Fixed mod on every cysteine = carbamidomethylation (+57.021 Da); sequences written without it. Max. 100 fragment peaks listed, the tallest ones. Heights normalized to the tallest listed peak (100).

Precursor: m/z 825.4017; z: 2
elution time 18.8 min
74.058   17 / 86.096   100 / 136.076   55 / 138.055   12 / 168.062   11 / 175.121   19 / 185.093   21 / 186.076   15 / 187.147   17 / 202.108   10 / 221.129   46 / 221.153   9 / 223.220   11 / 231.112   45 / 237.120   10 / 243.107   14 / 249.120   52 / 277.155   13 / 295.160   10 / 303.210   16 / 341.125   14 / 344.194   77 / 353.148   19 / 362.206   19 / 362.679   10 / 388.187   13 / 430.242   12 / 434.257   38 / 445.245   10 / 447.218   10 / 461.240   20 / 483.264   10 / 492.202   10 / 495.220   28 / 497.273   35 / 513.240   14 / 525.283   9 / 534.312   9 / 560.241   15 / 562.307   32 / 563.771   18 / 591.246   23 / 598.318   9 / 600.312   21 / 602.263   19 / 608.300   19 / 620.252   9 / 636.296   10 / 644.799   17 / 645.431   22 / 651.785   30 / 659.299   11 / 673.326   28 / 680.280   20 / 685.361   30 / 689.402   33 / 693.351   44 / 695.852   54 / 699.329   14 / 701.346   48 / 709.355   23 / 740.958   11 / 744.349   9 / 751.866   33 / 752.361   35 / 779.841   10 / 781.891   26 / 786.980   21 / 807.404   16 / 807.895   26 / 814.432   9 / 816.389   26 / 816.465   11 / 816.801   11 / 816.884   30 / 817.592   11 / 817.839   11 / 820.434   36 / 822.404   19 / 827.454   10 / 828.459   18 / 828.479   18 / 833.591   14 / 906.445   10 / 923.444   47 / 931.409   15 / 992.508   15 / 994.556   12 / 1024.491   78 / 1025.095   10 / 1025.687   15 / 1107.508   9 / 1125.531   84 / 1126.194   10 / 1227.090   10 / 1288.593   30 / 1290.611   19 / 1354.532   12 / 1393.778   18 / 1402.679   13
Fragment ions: 175.121 -> y1, 303.210 -> y2, 434.257 -> y3, 562.307 -> y4, 693.351 -> y5, 822.404 -> y6, 923.444 -> y7, 1024.491 -> y8, 1125.531 -> y9, 1288.593 -> y10, 644.799 -> y10++, 701.346 -> y11++, 751.866 -> y12++, 249.120 -> b2, 362.206 -> b3, 1107.508 -> y9-H2O, 636.296 -> y10-NH3++, 231.112 -> b2-H2O, 344.194 -> b3-H2O, 608.300 -> b5-H2O, 709.355 -> b6-H2O, 221.129 -> a2, 816.389 -> parent-H2O++, 816.884 -> parent-NH3++, 277.155 -> internal IY, 86.096 -> imm. L/I, 136.076 -> imm. Y, 752.361 -> y12++ iso1
Top candidate: FTIYTTTEMQMKR [0.99]
Modified residues: none
Molecular formula: C72H116N18O22S2
Calculated monoisotopic mass: 1648.7953 Da
Explained intensity: 48%
Backbone bonds with an ion: 12 of 12
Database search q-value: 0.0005
Measured neutral mass: 1648.789 Da
Order not fixed by the main ion series: none

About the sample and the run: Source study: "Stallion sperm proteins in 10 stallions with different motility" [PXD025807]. The sample analysed here came from Equus caballus. The sample: material: spermatozoa; method: reversed-phase UHPLC, positive ESI, Q-TOF, auto MS/MS, label-free. Protease for the digest: trypsin. Ion dissociation was performed by CID.